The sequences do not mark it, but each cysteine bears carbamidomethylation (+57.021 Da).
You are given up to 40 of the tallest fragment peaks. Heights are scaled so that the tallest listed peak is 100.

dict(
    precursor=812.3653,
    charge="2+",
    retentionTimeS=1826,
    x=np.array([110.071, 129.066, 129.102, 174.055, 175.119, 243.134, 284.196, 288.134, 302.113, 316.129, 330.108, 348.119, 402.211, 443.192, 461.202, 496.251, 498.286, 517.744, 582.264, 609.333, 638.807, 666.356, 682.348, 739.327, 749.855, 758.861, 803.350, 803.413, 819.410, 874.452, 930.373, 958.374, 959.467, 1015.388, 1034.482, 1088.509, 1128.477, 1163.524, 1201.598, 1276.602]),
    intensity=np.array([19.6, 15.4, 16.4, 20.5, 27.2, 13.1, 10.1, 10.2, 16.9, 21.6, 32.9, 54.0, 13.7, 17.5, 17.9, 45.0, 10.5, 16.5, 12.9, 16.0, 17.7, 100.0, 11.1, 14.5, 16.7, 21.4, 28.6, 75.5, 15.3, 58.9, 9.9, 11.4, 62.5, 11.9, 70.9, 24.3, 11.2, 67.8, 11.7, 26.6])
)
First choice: EW[Dioxidation]IECAHGIGYTR
Estimated confidence: high
Elemental formula: C70H102N20O23S
Theoretical neutral mass: 1622.7147 Da
Error: +0.8 ppm
From protein: NADH dehydrogenase [ubiquinone] iron-sulfur protein 5 (NDUFS5, O43920)
Position in protein: 39-51
Neutral mass: 1622.716 Da
Annotated peaks: 666.36 [y6] | 803.41 [y7] | 1034.48 [y9] | 1163.52 [y10] | 874.45 [y8] | 348.12 [b2] | 496.25 [y4] | 330.11 [b2-18] | 803.35 [parent-18(2+)] | 175.12 [y1] | 1276.60 [y11] | 110.07 [imm. H] | 461.20 [b3] | 638.81 [y11(2+)] | 443.19 [b3-18] | 517.74 [y9(2+)] | 609.33 [y5] | 739.33 [y12-17(2+)] | 402.21 [y7(2+)] | 243.13 [internal IE] | 582.26 [y10(2+)] | 1015.39 [b8] | 958.37 [b7] | 1128.48 [b9] | 930.37 [a7]

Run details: The sample was prepared from Homo sapiens. Sample conditions: material: right atrium biopsy; clinical group: mitral valve regurgitation; fraction: 12. Peptides were produced with trypsin as the protease. Fragmentation was carried out by HCD, with Q Exactive as the instrument.